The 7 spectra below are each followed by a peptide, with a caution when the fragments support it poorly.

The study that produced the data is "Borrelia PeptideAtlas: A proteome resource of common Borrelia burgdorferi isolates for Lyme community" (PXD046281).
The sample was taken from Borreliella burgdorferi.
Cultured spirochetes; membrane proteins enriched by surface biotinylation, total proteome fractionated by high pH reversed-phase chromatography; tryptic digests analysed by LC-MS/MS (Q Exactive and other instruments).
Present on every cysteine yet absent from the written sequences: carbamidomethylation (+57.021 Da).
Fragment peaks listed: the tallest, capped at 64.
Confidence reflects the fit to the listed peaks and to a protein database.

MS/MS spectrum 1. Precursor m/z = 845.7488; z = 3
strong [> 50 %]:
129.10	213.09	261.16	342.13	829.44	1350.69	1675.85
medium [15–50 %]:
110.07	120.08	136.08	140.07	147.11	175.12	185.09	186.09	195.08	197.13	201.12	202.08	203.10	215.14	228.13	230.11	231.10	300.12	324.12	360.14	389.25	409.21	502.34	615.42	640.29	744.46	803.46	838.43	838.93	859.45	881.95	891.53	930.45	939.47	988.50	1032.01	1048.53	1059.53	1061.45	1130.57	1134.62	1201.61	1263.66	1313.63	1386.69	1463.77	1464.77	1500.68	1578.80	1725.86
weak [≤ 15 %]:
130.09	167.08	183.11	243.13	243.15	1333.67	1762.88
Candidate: ETEINANSPDISENEFELLKNK as its M+1 isotope, 85%; else ETEINAN[+0.9840]SPDISENEFELLKNK, 5%
Mods: none | Theoretical neutral mass: 2533.2184 Da | Intensity explained: 67% | Backbone bonds with an ion: 16 of 21 | Precursor neutral mass: 2534.225 Da (M+1 peak)
What each peak is, taking the likeliest candidate: 120.08 is imm F; 129.10 is y1-H2O; 130.09 is y1-NH3; 147.11 is y1; 167.08 is int(SP-H2O); 183.11 is int(IS-H2O); 185.09 is int(SP); 186.09 is int(NA); 201.12 is int(IS); 202.08 is int(NS); 203.10 is a2; 213.09 is b2-H2O; 215.14 is int(EI-CO); 228.13 is int(IN); 231.10 is b2; 243.13 is int(EI); 243.15 is y2-H2O; 261.16 is y2; 300.12 is int(SPD); 342.13 is b3-H2O; 360.14 is b3; 389.25 is y3; 502.34 is y4; 615.42 is y5; 640.29 is b6-H2O; 744.46 is y6; 838.43 is y14²⁺; 838.93 is y14²⁺ M+1; 881.95 is y15²⁺; 891.53 is y7; 930.45 is y16-NH3²⁺; 1134.62 is y9; 1263.66 is y10; 1333.67 is y11-NH3; 1350.69 is y11; 1463.77 is y12; 1464.77 is y12 M+1; 1578.80 is y13; 1675.85 is y14; 1762.88 is y15

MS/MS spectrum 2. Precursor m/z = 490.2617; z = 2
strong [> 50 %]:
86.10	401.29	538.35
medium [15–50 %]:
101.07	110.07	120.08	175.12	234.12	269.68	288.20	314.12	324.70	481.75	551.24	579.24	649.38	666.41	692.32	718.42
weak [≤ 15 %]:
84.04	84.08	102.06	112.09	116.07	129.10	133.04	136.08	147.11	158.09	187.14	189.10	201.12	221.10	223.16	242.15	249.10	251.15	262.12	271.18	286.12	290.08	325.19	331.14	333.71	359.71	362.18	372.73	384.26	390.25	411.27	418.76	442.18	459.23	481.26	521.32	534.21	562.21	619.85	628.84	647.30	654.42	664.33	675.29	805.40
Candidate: unidentified
Precursor neutral mass: 978.509 Da

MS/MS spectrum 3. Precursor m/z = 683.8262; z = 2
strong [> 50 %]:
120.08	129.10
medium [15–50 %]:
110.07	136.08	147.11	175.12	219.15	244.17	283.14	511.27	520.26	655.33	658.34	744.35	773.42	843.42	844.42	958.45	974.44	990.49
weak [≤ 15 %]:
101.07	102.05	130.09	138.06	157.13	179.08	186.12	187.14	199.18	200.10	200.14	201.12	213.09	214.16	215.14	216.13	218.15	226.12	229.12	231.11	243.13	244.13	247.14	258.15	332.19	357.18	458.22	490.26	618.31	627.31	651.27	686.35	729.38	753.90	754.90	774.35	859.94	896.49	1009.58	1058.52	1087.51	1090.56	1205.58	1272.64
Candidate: unknown
Precursor neutral mass: 1365.638 Da

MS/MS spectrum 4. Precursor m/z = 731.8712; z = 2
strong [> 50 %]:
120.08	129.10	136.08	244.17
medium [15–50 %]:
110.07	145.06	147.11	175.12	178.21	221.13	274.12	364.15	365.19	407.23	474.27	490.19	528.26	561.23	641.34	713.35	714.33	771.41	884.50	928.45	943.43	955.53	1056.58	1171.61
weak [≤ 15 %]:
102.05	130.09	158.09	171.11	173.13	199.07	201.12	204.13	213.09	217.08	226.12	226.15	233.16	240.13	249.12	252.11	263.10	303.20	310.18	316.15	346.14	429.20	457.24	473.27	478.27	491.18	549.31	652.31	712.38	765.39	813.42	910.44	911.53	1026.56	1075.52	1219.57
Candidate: [+42.0106]-TFDTAINHLYPK as its M+1 isotope, 99%
Mods: acetylation on the N-terminus | Theoretical neutral mass: 1460.7300 Da | Intensity explained: 53% | Backbone bonds with an ion: 8 of 11 | Precursor neutral mass: 1461.728 Da (M+1 peak)
What each peak is: 110.07 is imm H; 120.08 is imm F; 129.10 is y1-H2O; 130.09 is y1-NH3; 136.08 is imm Y; 147.11 is y1; 226.15 is y2-H2O; 244.17 is y2; 346.14 is int(FDT-H2O); 364.15 is int(FDT); 365.19 is int(INH); 407.23 is y3; 478.27 is y8²⁺; 528.26 is b9²⁺; 771.41 is y6; 884.50 is y7; 955.53 is y8; 1056.58 is y9; 1171.61 is y10

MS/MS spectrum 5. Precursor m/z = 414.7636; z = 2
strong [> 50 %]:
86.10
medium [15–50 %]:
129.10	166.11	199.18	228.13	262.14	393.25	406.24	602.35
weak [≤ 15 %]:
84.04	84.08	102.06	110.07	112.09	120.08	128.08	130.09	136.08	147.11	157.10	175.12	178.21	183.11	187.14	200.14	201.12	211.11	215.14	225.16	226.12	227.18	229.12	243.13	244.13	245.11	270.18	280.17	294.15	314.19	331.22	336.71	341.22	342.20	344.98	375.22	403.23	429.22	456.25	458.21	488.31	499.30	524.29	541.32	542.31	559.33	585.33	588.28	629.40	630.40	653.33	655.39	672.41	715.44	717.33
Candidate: LINLN[+0.9840]IK, 70%; else LINLIN[+0.9840]K, 25%
Precursor neutral mass: 827.513 Da
What each peak is, taking the likeliest candidate: 84.08 is imm K-NH3; 86.10 is imm L/I; 129.10 is y1-H2O; 130.09 is y1-NH3; 147.11 is y1; 199.18 is a2; 200.14 is int(IN-CO); 201.12 is int(LN[+0.9840]-CO); 227.18 is b2; 228.13 is int(IN); 229.12 is int(LN[+0.9840]); 341.22 is b3; 342.20 is int(LN[+0.9840]I); 375.22 is y3; 456.25 is int(INLN[+0.9840]); 488.31 is y4; 585.33 is y5-NH3; 602.35 is y5; 715.44 is y6

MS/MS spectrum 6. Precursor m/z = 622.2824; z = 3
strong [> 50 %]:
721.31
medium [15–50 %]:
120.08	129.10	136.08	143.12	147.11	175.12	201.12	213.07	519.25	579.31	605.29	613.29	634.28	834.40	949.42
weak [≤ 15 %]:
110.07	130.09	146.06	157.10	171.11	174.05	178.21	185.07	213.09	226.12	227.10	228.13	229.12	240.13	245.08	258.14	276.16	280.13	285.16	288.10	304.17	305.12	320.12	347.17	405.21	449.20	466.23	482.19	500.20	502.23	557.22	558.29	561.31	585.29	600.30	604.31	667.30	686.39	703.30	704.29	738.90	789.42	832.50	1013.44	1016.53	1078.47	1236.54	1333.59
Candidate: not identified
Precursor neutral mass: 1863.825 Da

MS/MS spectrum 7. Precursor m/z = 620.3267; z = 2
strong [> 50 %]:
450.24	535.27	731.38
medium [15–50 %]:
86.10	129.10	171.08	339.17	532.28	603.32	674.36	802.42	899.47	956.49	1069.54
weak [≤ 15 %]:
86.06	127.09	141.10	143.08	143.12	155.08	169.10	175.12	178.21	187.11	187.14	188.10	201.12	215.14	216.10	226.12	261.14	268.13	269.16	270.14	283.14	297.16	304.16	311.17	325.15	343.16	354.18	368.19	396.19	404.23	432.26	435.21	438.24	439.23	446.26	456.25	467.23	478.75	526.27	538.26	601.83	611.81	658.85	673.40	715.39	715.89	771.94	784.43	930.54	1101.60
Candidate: no confident match
Precursor neutral mass: 1238.639 Da